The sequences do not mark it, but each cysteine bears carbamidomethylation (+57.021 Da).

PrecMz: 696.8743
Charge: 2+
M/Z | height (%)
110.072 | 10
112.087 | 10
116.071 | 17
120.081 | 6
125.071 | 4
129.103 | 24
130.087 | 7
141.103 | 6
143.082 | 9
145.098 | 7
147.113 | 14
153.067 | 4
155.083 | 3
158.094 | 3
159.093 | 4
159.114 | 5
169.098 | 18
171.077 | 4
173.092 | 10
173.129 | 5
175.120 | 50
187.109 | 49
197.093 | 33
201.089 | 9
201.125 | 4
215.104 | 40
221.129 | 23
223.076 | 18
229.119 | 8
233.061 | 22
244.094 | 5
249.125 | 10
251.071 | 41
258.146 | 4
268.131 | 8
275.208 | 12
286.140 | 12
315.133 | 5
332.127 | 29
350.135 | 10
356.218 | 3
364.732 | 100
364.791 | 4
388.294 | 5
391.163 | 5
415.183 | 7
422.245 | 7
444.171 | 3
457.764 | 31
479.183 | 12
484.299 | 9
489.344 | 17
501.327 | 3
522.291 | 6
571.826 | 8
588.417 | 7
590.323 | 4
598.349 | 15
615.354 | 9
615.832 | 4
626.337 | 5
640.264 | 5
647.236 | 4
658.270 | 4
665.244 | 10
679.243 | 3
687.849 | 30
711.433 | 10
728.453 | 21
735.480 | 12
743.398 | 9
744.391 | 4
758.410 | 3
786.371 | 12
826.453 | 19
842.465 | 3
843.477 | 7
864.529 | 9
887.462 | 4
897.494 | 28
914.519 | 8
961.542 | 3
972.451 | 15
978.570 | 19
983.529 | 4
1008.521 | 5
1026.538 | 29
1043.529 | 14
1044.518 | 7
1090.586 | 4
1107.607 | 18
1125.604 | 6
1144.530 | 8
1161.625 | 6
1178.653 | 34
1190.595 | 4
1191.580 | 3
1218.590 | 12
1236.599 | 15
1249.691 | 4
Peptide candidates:
- (ac)-TAAENEFVTLKK, 80%
Measured neutral mass: 1391.734 Da
Matched peaks: 187.109 is a2; 215.104 is b2; 1178.653 is y10; 197.093 is b2-H2O; 129.103 is y1-H2O; 978.570 is y8; 1107.607 is y9; 116.071 is a1; 489.344 is y4; 147.113 is y1; 735.480 is y6; 275.208 is y2; 286.140 is b3; 864.529 is y7; 268.131 is b3-H2O; 588.417 is y5; 415.183 is b4; 130.087 is y1-NH3; 1161.625 is y10-NH3; 120.081 is imm F; 391.163 is int(NEF); 640.264 is b6-H2O; 388.294 is y3; 315.133 is int(AEN); 1090.586 is y9-NH3; 1249.691 is y11; 258.146 is a3; 658.270 is b6; 961.542 is y8-NH3; 444.171 is int(AENE)

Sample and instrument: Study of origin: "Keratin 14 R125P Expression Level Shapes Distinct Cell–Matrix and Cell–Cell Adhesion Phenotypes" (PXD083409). This sample is of Homo sapiens origin. Sample conditions: material: integrin adhesion complexes from keratinocytes; time: 72 h culture; extract: DTBP-crosslinked integrin adhesion complex isolation, in-gel trypsin digestion. Proteins were digested with trypsin. Mass spectrometer: Q Exactive HF.